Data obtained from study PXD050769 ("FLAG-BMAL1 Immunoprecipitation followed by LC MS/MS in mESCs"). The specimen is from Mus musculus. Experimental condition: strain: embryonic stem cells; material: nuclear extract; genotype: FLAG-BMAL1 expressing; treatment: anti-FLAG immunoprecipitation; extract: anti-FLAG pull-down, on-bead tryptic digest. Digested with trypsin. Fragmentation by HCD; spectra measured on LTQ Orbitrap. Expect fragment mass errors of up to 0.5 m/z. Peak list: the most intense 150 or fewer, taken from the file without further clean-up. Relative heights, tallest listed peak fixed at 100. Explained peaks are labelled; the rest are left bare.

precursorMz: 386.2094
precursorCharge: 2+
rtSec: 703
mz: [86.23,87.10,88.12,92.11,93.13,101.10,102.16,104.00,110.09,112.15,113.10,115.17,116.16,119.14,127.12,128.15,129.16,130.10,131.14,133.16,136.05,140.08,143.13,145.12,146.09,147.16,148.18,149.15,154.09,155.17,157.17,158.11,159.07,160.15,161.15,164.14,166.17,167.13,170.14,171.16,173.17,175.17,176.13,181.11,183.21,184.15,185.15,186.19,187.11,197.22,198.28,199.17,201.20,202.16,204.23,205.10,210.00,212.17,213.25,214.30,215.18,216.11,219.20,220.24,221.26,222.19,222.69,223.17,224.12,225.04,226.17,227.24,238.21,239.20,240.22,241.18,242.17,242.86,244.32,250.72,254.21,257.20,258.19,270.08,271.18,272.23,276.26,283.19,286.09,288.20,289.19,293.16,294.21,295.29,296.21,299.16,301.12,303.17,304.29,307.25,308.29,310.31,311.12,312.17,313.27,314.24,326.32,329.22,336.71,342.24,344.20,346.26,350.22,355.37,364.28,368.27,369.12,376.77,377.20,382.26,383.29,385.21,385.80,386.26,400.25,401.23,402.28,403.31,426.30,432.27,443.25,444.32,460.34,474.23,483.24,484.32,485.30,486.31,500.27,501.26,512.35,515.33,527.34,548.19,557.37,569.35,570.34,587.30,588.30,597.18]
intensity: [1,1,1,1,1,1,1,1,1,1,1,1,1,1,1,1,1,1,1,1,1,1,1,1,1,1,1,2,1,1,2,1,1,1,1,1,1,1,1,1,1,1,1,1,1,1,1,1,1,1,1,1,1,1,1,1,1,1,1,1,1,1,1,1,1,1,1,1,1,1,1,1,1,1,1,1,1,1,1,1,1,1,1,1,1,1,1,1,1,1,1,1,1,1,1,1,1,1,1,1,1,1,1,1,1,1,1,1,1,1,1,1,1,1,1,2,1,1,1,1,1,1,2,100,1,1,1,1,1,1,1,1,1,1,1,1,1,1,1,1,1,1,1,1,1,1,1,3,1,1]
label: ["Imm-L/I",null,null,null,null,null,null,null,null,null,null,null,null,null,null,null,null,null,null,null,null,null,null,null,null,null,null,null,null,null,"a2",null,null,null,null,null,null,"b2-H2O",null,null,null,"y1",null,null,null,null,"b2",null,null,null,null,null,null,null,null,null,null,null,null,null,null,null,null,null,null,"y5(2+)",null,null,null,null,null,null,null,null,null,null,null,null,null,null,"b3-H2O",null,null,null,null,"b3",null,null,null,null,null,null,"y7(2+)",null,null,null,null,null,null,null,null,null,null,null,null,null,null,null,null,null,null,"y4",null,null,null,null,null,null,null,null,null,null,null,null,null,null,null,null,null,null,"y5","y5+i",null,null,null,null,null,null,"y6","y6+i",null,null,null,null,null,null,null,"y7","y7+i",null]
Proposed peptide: ALSGPGGGR - 99%
Molecular formula: C31H54N12O11; Mass error: +1.0 ppm; Explained intensity: 10%; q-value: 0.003; Neutral mass: 770.404 Da; Residues whose order the peaks leave open: A1-L2